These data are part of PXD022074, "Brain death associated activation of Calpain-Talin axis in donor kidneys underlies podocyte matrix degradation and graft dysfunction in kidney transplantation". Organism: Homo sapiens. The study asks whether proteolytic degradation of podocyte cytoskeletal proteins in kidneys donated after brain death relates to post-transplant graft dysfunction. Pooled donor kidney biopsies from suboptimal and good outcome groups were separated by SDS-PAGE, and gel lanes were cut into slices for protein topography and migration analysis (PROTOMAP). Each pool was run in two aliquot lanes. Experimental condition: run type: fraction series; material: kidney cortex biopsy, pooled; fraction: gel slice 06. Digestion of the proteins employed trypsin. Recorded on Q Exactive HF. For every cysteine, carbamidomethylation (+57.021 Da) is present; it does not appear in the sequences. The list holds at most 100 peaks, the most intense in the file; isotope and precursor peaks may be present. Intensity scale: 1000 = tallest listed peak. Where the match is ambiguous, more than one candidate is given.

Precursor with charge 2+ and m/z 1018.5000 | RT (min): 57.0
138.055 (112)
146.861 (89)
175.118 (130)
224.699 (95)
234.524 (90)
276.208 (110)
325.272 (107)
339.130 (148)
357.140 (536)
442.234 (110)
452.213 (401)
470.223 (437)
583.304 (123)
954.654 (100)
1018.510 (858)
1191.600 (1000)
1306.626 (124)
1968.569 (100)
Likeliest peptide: [+26.0157]-ENSLLFDPLSSSSSNKER (weak)
Observed mass: 2034.985 Da
Annotated peaks: 1191.600 -> y11, 357.140 -> b3, 470.223 -> b4, 452.213 -> b4-18, 339.130 -> b3-18, 175.118 -> y1, 1306.626 -> y12, 583.304 -> b5